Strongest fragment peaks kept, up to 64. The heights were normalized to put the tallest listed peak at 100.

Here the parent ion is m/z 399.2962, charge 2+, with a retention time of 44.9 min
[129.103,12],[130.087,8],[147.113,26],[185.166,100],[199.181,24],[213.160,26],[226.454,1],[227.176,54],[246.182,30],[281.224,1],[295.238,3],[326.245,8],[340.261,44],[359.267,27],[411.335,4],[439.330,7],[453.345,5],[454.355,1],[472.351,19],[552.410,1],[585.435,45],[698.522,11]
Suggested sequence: VIIILVK (confident)
Theoretical neutral mass: 796.5786 Da
Intensity explained: 99%
Measured neutral mass: 796.578 Da
Residues whose order the peaks leave open: none
Peaks accounted for: 129.103: y1-H2O, 130.087: y1-NH3, 147.113: y1, 185.166: a2, 199.181: int II-CO, 213.160: b2, 227.176: int II, 246.182: y2, 326.245: b3, 340.261: int III, 359.267: y3, 411.335: a4, 439.330: b4, 453.345: int IIIL, 472.351: y4, 552.410: b5, 585.435: y5, 698.522: y6

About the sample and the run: Digested with trypsin. Peptide fragmentation: HCD.